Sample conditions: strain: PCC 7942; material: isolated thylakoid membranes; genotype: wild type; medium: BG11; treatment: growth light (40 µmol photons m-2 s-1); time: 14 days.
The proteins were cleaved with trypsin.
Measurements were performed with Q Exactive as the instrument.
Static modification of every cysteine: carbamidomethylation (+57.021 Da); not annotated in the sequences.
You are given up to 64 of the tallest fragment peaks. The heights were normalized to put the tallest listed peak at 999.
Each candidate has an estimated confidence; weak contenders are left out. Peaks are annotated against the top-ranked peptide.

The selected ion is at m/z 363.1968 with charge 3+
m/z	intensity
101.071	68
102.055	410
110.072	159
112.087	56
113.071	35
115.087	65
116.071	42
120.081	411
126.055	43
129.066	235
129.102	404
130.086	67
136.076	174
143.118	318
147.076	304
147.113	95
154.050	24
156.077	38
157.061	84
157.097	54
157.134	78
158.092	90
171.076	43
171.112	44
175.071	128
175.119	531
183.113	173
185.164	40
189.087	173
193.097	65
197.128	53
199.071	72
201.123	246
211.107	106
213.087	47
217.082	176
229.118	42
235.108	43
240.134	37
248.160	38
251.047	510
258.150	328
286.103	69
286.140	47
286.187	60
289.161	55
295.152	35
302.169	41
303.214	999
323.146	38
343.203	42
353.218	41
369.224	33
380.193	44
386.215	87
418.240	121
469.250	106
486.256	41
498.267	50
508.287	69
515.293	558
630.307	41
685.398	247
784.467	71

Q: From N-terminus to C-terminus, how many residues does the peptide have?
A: It has 10 residues.

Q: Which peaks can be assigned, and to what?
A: E immonium = 102.055, R-NH3 immonium = 112.087, internal-VG-CO = 129.102, internal-GI-CO = 143.118, a2 = 147.076, b2-H2O = 157.061, internal-VG = 157.097, y1-NH3 = 158.092, internal-GI = 171.112, b2 = 175.071, y1 = 175.119, internal-SE-CO = 189.087, internal-SE-H2O = 199.071, internal-EV-CO = 201.123, internal-EV-H2O = 211.107, internal-PD = 213.087, internal-SE = 217.082, internal-EV = 229.118, y4++ = 258.150, b3-H2O = 286.103, internal-EVG = 286.140, y2-NH3 = 286.187, y2 = 303.214, y6++ = 343.203, y3 = 418.240, y4-NH3 = 498.267, y4 = 515.293, y6 = 685.398, y7 = 784.467

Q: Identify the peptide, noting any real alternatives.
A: SSEVGIPDKR (99%)